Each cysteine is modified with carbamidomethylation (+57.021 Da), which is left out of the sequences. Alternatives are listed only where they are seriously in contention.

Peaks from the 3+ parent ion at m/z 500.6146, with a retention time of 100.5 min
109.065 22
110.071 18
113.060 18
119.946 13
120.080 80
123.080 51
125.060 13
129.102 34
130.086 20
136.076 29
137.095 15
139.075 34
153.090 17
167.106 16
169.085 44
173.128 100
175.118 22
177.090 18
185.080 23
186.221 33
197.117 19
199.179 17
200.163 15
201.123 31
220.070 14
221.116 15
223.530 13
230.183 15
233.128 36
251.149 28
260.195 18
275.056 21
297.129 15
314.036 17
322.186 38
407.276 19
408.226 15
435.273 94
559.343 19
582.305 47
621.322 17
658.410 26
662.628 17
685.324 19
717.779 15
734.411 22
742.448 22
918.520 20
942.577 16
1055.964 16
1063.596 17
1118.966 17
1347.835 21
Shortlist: no peptide assigned
Observed mass: 1498.822 Da

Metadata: The digesting enzyme was trypsin. Instrument: Q Exactive, HCD.